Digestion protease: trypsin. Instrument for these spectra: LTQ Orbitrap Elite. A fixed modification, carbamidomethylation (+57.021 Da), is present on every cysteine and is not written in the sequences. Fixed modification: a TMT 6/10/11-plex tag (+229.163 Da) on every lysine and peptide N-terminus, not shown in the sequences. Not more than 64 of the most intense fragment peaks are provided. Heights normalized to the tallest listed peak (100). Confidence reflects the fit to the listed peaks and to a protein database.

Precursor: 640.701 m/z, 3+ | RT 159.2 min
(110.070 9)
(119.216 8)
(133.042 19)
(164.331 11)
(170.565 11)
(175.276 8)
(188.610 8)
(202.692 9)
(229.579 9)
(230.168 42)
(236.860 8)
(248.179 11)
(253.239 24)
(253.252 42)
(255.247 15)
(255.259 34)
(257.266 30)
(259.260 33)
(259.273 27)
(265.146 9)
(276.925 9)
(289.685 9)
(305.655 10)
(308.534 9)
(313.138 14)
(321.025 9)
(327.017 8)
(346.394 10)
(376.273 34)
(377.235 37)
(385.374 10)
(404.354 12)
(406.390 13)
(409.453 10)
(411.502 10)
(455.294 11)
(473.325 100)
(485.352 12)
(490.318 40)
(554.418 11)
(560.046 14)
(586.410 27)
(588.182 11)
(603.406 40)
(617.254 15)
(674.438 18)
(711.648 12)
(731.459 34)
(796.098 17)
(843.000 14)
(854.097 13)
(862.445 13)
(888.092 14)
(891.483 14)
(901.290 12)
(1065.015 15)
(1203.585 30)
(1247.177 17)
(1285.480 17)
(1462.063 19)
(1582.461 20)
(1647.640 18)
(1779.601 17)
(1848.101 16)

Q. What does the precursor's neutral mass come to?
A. 1919.081 Da. Working: subtract the proton mass 1.00728 from the m/z, then multiply by 3.

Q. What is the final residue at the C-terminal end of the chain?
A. Lysine, symbol K.

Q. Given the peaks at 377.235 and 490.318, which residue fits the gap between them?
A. A gap of 113.083 fits leucine or isoleucine (L/I), residue mass 113.084.

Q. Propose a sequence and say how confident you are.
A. {"FLLAGCGDGTIIPK": "firm"}

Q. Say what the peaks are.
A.
- imm(C(cam)), 133.042
- cleaved tag, 230.168
- y(1), 376.273
- b(1), 377.235
- y(2), 473.325
- b(2), 490.318
- y(3), 586.410
- b(3), 603.406
- b(4), 674.438
- b(5), 731.459
- b(6), 891.483
- b(10)-H2O, 1203.585

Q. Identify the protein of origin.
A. ZP domain-containing protein (MGAL_10B089244, A0A8B6GJD2), residues 240 to 253; number of other genes with the same peptide: 1.

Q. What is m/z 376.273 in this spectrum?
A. For m/z 376.273, the assignment is y(1): the last residue (K), charge 1+.

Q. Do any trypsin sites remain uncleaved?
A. Count: 0.

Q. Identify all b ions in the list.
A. b1, b2, b3, b4, b5 and b6.